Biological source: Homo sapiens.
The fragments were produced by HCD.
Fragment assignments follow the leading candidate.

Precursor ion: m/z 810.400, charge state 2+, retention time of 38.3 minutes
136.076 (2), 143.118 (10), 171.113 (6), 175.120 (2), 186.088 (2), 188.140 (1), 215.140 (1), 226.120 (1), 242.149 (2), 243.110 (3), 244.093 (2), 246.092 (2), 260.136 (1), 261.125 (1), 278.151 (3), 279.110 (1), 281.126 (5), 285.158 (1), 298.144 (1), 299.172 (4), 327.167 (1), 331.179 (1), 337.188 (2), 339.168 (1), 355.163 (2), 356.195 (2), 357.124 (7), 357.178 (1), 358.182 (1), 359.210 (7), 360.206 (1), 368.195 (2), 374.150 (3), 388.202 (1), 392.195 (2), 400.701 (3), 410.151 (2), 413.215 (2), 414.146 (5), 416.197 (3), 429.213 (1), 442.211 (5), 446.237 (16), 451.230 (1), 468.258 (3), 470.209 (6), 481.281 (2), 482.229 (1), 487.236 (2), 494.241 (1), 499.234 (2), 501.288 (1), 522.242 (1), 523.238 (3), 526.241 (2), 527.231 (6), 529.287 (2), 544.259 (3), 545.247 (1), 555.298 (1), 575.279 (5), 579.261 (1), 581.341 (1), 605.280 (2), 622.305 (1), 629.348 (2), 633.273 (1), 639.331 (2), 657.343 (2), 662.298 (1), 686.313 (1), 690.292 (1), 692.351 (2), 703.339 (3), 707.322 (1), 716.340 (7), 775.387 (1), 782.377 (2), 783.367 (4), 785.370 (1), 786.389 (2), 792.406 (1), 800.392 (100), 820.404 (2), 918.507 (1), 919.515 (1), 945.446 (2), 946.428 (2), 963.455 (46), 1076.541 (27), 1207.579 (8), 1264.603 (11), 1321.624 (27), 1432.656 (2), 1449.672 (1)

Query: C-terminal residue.
The residue is arginine (R).

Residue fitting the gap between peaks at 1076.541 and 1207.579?
Gap 131.038: methionine (M), residue mass 131.040.

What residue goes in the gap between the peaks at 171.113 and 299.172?
Delta = 128.059; match: glutamine (Q) (residue mass 128.059).

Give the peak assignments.
y1 +R = 175.120 | y4 +SPS = 446.237 | y5 +E = 575.279 | y6 +Q = 703.339 | y7 +P = 800.392 | y7^2 = 400.701 | y8 +Y = 963.455 | y8^2 = 482.229 | y9 +L = 1076.541 | y10 +M = 1207.579 | y11 +G = 1264.603 | y12 +G = 1321.624 | y13 +Q = 1449.672 | b2 +GL = 171.113 | b3 +Q = 299.172 | b4 +G = 356.195 | b5 +G = 413.215 | b6 +M = 544.259 | b7 +L = 657.343 | b8 +Y = 820.404 | y4-NH3 = 429.213 | y6-NH3 = 686.313 | y7-H2O = 782.377 | y7-NH3 = 783.367 | y8-H2O = 945.446 | y8-NH3 = 946.428 | y13-NH3 = 1432.656 | y13-H2O^2 = 716.340 | b4-NH3 = 339.168 | b6-H2O = 526.241 | b6-NH3 = 527.231 | b7-H2O = 639.331 | a2 = 143.118 | a7 = 629.348 | a8 = 792.406 | int(QG) = 186.088 | int(PQ) = 226.120 | int(LQ) = 242.149 | int(QGG) = 243.110 | int(GGM) = 246.092 | int(YP) = 261.125 | int(PQE) = 355.163 | int(QGGM) = 374.150 | immonium Y = 136.076

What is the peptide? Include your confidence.
GLQGGMLYPQESPSR
ID confidence: 0.99

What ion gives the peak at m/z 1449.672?
m/z 1449.672 corresponds to y13, i.e. the last 13 residues (QGGMLYPQESPSR), charge 1+.

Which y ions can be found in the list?
y1, y4, y5, y6, y7, y8, y9, y10, y11, y12 and y13.

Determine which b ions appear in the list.
b2, b3, b4, b5, b6, b7 and b8.

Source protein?
Beta-glucuronidase (GUSB, P08236), residues 22 to 36.